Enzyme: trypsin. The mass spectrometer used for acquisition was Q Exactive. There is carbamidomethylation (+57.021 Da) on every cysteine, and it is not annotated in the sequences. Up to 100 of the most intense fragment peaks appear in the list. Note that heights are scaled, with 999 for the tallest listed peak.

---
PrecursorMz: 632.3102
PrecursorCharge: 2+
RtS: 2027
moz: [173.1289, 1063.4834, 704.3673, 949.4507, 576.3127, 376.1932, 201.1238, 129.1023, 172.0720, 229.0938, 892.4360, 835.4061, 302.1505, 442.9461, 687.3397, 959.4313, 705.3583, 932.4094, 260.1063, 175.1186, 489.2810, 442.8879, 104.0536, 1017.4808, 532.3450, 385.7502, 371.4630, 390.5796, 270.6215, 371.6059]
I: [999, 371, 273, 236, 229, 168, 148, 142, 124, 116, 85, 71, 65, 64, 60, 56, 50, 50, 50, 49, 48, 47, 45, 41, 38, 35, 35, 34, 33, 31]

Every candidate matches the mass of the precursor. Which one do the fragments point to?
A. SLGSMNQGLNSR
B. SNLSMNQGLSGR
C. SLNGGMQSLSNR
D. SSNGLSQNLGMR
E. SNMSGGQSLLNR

The answer is SLNGGMQSLSNR, option C. Matched b and y ions: 5 for A, 3 for B, 10 for C, 1 for D and 1 for E.

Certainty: secure, 99%
Peak annotations: [(173.1289, "a2"), (1063.4834, "y10"), (704.3673, "y6"), (949.4507, "y9"), (576.3127, "y5"), (376.1932, "y3"), (201.1238, "b2"), (172.0720, "internal NG"), (229.0938, "internal NGG"), (892.4360, "y8"), (835.4061, "y7"), (687.3397, "y6-NH3"), (932.4094, "y9-NH3"), (260.1063, "internal MQ"), (175.1186, "y1"), (489.2810, "y4"), (104.0536, "imm M")]